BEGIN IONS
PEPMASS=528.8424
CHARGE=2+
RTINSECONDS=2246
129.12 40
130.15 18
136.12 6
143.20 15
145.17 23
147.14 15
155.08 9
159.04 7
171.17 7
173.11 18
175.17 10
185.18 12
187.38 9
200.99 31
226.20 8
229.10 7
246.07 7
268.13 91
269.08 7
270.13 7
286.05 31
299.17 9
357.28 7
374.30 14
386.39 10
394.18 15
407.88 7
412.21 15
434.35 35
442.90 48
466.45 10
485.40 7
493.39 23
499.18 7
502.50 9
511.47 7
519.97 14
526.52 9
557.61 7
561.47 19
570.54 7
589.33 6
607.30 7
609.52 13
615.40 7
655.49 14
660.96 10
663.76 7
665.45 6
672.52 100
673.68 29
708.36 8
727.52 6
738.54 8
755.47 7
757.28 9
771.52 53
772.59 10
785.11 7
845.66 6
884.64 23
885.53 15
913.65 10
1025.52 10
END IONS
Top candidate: ATLVGLKLNK
Chance of being right: 99%
Competing matches: -
Modified residues: none; Calculated monoisotopic mass: 1055.6703 Da; Error: -0.0 ppm; Matched intensity: 59%; Backbone bonds with an ion: 8 of 9; Source protein: Large ribosomal subunit protein uL30 (rpmD, A9W4S2); Residues: 23-32; Taxon: Methylorubrum extorquens; Measured neutral mass: 1055.670 Da
Labelled peaks: 672.52 = y6, 268.13 = b3-H2O, 771.52 = y7, 442.90 = y8++, 129.12 = y1-H2O, 286.05 = b3, 673.68 = y6 M+1, 145.17 = a2, 493.39 = y9++, 884.64 = y8, 173.11 = b2, 147.14 = y1, 885.53 = y8 M+1, 519.97 = precursor-H2O++, 374.30 = y3, 655.49 = y6-NH3 or a7, 386.39 = y7++, 772.59 = y7 M+1, 502.50 = y4, 155.08 = b2-H2O, 485.40 = y4-NH3, 615.40 = y5, 665.45 = b7-H2O

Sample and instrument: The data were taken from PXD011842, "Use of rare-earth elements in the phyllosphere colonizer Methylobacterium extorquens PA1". Origin (species): Methylorubrum extorquens PA1. Experimental condition: strain: PA1; material: bacterial cells. Proteolysis: trypsin. Spectra were recorded on Orbitrap Fusion using HCD fragmentation. Fragment tolerance: 0.5 m/z.